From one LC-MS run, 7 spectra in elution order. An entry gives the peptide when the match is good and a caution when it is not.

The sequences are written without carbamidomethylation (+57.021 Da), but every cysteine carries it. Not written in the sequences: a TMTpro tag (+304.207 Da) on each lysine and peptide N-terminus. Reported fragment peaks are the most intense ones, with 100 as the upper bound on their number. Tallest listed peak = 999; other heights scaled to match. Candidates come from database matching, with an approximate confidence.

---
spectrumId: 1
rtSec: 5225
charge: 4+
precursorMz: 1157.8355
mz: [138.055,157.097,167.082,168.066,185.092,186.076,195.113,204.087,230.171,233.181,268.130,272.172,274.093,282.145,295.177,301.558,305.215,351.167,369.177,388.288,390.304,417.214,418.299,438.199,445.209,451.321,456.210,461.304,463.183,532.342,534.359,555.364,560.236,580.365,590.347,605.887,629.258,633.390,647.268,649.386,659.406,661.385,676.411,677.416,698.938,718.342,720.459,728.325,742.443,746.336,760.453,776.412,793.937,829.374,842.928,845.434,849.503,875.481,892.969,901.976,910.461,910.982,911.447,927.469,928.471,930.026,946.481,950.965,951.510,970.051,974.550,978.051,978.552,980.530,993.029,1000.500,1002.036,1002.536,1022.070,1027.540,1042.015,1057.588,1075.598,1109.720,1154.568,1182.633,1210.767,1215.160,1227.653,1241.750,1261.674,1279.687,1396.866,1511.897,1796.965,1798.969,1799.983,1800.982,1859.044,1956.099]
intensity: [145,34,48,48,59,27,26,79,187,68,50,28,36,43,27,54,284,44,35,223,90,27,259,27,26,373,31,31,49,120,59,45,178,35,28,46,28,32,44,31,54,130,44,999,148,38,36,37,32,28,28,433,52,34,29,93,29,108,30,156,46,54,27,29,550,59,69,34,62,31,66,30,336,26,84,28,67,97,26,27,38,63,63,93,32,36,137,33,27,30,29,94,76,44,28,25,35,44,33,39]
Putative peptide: LNEN[+0.9840]STPEKT[+79.9663]DVT[+79.9663]PSTTSPPSYDSVTKPEK picked at isotope +1 (confidence 90%)
PTMs: deamidation on N4, phosphorylation on T10 and phosphorylation on T13; Organism: Mus musculus; Neutral mass: 4627.313 Da (M+1 peak)
Interpreted peaks: internal PS-CO = 157.097, internal PS-H2O = 167.082, internal PS = 185.092, internal PP = 195.113, internal SPP = 282.145, intact tag = 305.215, internal SPPS = 369.177, a1 = 390.304, b1 = 418.299, internal PPSY = 445.209, y1 = 451.321, internal PSYD = 463.183, b2 = 532.342, internal TK = 534.359, y4 2+ = 555.364, internal PPSYD = 560.236, y2 = 580.365, y5 2+ = 605.887, a3 = 633.390, internal PPSYDS = 647.268, y3-H2O = 659.406, b3 = 661.385, y3 = 677.416, y7 2+ = 698.938, internal SVTK = 720.459, internal TPEK = 760.453, b4 = 776.412, b5-H2O = 845.434, b11-H3PO4 2+ = 910.982, y11 2+ = 930.026, b6-H2O = 946.481, b11-H2O 2+ = 950.965, y12 2+ = 978.552, b12-H2O 2+ = 1000.500, y13 2+ = 1022.070, y4 = 1109.720, y5 = 1210.767, y17 2+ = 1215.160, y7 = 1396.866, y8 = 1511.897, y11 = 1859.044, y12 = 1956.099

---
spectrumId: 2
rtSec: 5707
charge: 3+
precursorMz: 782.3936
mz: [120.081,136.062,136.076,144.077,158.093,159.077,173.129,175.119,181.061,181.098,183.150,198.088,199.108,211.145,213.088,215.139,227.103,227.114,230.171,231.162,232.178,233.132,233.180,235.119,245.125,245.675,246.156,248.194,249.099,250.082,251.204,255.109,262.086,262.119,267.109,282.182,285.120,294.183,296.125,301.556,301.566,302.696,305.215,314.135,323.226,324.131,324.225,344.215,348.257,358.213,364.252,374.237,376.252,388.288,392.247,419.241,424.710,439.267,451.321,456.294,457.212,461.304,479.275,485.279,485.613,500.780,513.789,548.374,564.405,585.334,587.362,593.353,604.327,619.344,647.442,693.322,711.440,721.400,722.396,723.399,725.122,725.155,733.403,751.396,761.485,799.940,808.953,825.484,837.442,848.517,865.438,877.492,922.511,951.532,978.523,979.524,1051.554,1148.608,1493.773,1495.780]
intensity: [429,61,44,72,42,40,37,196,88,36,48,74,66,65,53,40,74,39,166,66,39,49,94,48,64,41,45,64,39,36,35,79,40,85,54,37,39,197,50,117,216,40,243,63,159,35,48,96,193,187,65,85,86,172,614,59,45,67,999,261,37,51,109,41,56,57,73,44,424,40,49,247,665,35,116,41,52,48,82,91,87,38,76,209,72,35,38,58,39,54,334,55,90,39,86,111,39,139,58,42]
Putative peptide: SPDFNLTGSQS[+79.9663]NM[+15.9949]LK picked at isotope +2 (confidence 35%); SPDFNLTGS[+79.9663]QSNM[+15.9949]LK picked at isotope +2 (confidence 30%); SPDFNLT[+79.9663]GSQSNM[+15.9949]LK picked at isotope +2 (confidence 30%)
Organism: Mus musculus; Neutral mass: 2344.159 Da (M+2 peak)
Interpreted peaks for the leading candidate: imm. F = 120.081, intact tag = 305.215, a1 = 364.252, b1 = 392.247, y1 = 451.321, a2 = 461.304, y2 = 564.405, b3 = 604.327, y3-CH4SO = 647.442, y3 = 711.440, a4 = 723.399, b4 = 751.396, y4-CH4SO = 761.485, y4 = 825.484, a5 = 837.442, b5 = 865.438, b6 = 978.523, b6 13C = 979.524

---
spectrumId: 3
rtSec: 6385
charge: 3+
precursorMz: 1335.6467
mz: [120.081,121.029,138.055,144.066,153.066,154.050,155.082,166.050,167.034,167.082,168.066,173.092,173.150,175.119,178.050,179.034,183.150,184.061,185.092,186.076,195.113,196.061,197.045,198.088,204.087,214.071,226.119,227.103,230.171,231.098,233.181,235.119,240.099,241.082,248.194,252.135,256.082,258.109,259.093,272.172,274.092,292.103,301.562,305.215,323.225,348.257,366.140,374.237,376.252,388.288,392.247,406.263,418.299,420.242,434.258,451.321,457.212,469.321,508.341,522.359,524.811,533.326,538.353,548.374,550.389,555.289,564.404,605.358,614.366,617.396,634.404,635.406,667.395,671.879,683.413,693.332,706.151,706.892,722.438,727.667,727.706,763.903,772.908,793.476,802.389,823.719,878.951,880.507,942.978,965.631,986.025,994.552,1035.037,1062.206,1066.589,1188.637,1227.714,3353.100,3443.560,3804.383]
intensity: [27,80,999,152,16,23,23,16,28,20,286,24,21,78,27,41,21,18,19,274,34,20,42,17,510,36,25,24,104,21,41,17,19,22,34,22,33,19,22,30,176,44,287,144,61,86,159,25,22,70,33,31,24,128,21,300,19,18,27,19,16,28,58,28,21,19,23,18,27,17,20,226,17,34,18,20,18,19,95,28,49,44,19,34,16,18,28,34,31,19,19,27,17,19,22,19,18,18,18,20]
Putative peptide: DIKFDDS[+79.9663]DTEQIAEEGDDNLANSASPSK picked at isotope +1 (confidence 80%); DIKFDDSDT[+79.9663]EQIAEEGDDNLANSASPSK picked at isotope +1 (confidence 15%)
Organism: Mus musculus; Neutral mass: 4003.918 Da (M+1 peak)
Interpreted peaks for the leading candidate: imm. F = 120.081, intact tag = 305.215, a1 = 392.247, b1 = 420.242, y1 = 451.321, b2 = 533.326, y2 = 538.353, b5-H2O 2+ = 605.358, b5 2+ = 614.366, y3-H2O = 617.396, y3 = 635.406, b6 2+ = 671.879, y4 = 722.438, b8-H3PO4 2+ = 763.903, y5 = 793.476, b10-H3PO4 2+ = 878.951, y6 = 880.507, b11-H3PO4 2+ = 942.978, b3 = 965.631, y7 = 994.552, b13-H3PO4 2+ = 1035.037, b5 = 1227.714

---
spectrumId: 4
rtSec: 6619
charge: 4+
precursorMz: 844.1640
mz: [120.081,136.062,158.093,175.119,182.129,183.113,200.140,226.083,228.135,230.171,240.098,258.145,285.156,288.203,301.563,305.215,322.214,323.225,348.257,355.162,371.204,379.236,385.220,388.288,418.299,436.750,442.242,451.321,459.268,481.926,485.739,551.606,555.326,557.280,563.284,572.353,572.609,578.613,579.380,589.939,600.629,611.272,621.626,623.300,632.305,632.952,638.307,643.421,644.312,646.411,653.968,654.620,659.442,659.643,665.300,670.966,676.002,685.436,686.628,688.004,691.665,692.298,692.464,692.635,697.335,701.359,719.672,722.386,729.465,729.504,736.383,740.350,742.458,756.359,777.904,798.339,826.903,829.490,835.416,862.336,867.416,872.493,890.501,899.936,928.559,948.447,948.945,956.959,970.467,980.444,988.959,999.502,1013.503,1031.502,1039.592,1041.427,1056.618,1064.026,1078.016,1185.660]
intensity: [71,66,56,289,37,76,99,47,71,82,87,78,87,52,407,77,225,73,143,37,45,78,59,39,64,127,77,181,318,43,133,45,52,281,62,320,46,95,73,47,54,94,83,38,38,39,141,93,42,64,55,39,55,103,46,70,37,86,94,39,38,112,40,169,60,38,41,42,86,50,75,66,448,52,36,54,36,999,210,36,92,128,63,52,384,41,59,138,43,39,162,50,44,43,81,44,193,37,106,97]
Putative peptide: RVT[+79.9663]NDARENEM[+15.9949]DENLEQVSGIIGNLR picked at isotope +1 (confidence 99%)
PTMs: phosphorylation on T3 and oxidation on M11; Organism: Mus musculus; Neutral mass: 3372.627 Da (M+1 peak)
Interpreted peaks: y1-NH3 = 158.093, y1 = 175.119, internal NL-CO = 200.140, internal NL = 228.135, internal SGI = 258.145, internal IGN = 285.156, y2 = 288.203, intact tag = 305.215, b3-H3PO4 2+ = 322.214, b3 2+ = 371.204, b4-H3PO4 2+ = 379.236, y3-NH3 = 385.220, b5-H3PO4 2+ = 436.750, y4-NH3 = 442.242, y4 = 459.268, b5 2+ = 485.739, y5-NH3 = 555.326, y5 = 572.353, b12 3+ = 611.272, b3-H3PO4 = 643.421, y6 = 685.436, b14 3+ = 692.298, b14 3+ 13C = 692.635, b10-H3PO4 2+ = 736.383, y7 = 742.458, y8 = 829.490, b12-H3PO4 2+ = 867.416, b5-H3PO4 = 872.493, y9 = 928.559, b5 = 970.467, b14-H3PO4 2+ = 988.959, y10-NH3 = 1039.592, y10 = 1056.618, y11 = 1185.660

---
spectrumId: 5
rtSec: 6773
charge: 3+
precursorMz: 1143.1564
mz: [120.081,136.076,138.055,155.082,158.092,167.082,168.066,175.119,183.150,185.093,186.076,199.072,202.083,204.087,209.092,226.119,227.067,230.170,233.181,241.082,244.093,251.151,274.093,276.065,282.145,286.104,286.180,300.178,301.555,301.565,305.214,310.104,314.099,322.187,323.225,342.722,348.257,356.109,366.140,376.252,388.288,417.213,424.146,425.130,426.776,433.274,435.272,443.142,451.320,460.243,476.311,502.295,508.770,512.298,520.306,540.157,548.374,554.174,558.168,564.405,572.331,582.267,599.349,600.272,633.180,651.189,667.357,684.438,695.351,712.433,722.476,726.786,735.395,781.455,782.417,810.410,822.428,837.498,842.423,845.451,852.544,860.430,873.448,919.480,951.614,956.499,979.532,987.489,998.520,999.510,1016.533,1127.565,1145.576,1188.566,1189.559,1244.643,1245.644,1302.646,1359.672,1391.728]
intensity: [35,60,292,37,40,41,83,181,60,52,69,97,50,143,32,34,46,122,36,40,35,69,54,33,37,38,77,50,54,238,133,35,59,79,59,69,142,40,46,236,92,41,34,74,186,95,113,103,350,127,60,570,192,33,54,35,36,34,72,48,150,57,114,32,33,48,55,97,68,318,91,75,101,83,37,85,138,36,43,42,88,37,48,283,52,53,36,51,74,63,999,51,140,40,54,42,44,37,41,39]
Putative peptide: AGS[+79.9663]PLCN[+0.9840]S[+79.9663]NLQDSEEDVEPPSYHLFR picked at isotope +1 (confidence 80%); AGS[+79.9663]PLCNS[+79.9663]N[+0.9840]LQDSEEDVEPPSYHLFR picked at isotope +1 (confidence 5%)
Organism: Mus musculus; Neutral mass: 3426.447 Da (M+1 peak)
Interpreted peaks for the leading candidate: imm. F = 120.081, imm. Y = 136.076, y1-NH3 = 158.092, internal PS-H2O = 167.082, y1 = 175.119, internal PS = 185.093, internal QD = 244.093, internal HL = 251.151, internal CN[+0.9840] = 276.065, internal PPS = 282.145, intact tag = 305.214, y2 = 322.187, a1 = 348.257, b1 = 376.252, b2 = 433.274, y3 = 435.272, y7 2+ = 460.243, b3-H3PO4 = 502.295, y8 2+ = 508.770, y4 = 572.331, b3-H2O = 582.267, b4-H3PO4 = 599.349, b3 = 600.272, internal PPSYHL = 695.351, b5-H3PO4 = 712.433, y5 = 735.395, a5 = 782.417, b5 = 810.410, y6 = 822.428, y7 = 919.480, b7-H3PO4 = 987.489, y8-H2O = 998.520, y8-NH3 = 999.510, y8 = 1016.533, y9-H2O = 1127.565, y9 = 1145.576, y10 = 1244.643, y10 13C = 1245.644, y11 = 1359.672

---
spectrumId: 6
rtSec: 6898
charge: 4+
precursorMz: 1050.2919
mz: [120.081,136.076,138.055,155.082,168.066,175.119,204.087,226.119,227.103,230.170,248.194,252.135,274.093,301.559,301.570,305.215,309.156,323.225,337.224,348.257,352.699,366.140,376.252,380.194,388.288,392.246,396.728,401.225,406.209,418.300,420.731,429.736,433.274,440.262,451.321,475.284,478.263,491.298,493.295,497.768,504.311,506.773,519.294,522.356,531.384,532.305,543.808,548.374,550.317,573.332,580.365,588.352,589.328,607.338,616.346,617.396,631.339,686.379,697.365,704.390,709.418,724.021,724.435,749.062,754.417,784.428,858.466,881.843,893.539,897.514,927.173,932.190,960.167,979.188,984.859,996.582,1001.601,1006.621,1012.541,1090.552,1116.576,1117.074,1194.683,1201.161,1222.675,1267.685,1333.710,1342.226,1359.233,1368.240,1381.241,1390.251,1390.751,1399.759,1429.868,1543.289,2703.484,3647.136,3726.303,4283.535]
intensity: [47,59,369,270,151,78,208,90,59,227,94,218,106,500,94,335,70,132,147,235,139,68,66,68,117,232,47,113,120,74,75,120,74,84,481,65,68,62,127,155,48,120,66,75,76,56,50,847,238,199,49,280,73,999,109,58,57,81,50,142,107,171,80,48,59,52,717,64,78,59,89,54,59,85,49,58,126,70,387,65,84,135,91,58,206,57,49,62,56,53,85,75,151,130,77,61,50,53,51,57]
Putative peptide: STGGPPGPGPLPGPQGLSSSSGSRELLGAELRT[+79.9663]S[+79.9663]PK picked at isotope +1 (confidence 55%); STGGPPGPGPLPGPQGLSSSSGS[+79.9663]RELLGAELRTS[+79.9663]PK picked at isotope +1 (confidence 10%); STGGPPGPGPLPGPQGLS[+79.9663]SSSGSRELLGAELRTS[+79.9663]PK picked at isotope +1 (confidence 5%); STGGPPGPGPLPGPQGLSSSS[+79.9663]GSRELLGAELRTS[+79.9663]PK picked at isotope +1 (confidence 5%)
Neutral mass: 4197.138 Da (M+1 peak)
Interpreted peaks for the leading candidate: internal GPP = 252.135, intact tag = 305.215, internal GGPP = 309.156, internal PGPQ = 380.194, b1 = 392.246, internal PPGPG = 406.209, y1 = 451.321, b2-H2O = 475.284, b2 = 493.295, internal PGPGPL = 519.294, b3-H2O = 532.305, y2 = 548.374, b3 = 550.317, b4-H2O = 589.328, b4 = 607.338, y3-H3PO4 = 617.396, b5-H2O = 686.379, y3-H2O = 697.365, b5 = 704.390, b7 = 858.466, b9 = 1012.541, a11 = 1194.683, b11 = 1222.675, y8-H3PO4 = 1267.685

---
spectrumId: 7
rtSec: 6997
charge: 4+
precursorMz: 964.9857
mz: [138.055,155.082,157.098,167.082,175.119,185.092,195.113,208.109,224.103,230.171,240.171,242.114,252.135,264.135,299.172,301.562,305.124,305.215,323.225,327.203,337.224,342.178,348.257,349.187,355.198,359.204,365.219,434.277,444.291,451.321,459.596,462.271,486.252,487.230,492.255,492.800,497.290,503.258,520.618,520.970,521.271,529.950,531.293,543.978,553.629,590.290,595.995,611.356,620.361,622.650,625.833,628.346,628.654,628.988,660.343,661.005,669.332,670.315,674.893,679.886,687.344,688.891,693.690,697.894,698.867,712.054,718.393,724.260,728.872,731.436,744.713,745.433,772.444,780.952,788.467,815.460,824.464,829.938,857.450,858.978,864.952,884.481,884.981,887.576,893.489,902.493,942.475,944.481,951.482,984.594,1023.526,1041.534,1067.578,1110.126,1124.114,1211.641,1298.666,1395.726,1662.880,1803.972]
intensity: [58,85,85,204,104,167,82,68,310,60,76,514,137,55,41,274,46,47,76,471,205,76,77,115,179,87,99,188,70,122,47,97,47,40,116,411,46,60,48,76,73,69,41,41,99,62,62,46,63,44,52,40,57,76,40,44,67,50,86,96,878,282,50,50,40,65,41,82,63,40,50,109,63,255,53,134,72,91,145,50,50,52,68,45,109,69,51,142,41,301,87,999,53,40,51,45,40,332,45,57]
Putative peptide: RLNNLS[+79.9663]PASHLASSS[+79.9663]PPPGLPSGLPSGLPSGSPSR picked at isotope +1 (confidence 80%); RLNNLS[+79.9663]PASHLASS[+79.9663]SPPPGLPSGLPSGLPSGSPSR picked at isotope +1 (confidence 15%)
Organism: Mus musculus; Neutral mass: 3855.914 Da (M+1 peak)
Interpreted peaks for the leading candidate: internal PG = 155.082, internal PS-CO = 157.098, internal PS-H2O = 167.082, y1 = 175.119, internal PS = 185.092, internal PP = 195.113, internal PSG-H2O = 224.103, internal PSG = 242.114, y5 2+ = 252.135, intact tag = 305.215, y3-NH3 = 342.178, internal PPPG = 349.187, internal GLPS = 355.198, y3 = 359.204, internal PPGL = 365.219, internal PPPGL = 462.271, b10 3+ = 492.255, b6-H3PO4 2+ = 492.800, y5 = 503.258, y11 2+ = 521.271, b11 3+ = 529.950, b12 3+ = 553.629, y6 = 590.290, b9-H3PO4 2+ = 620.361, b8 2+ = 625.833, b9-H2O 2+ = 660.343, y7-H2O = 669.332, y7-NH3 = 670.315, y7 = 687.344, b10-H3PO4 2+ = 688.891, b10-H2O 2+ = 728.872, b11-H3PO4 2+ = 745.433, b12-H3PO4 2+ = 780.952, b13-H3PO4 2+ = 824.464, b12 2+ = 829.938, y9 = 857.450, y10 = 944.481, b15-H3PO4 2+ = 951.482, b6-H3PO4 = 984.594, y11-H2O = 1023.526, y11 = 1041.534, y13 = 1211.641, y14 = 1298.666, y15 = 1395.726, y18 = 1662.880

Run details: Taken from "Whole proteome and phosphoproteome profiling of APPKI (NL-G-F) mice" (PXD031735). The specimen is from Mus musculus. Recorded for this sample: material: brain. The protease used was trypsin. Mass spectrometer: Q Exactive HF. Fragmentation method: HCD.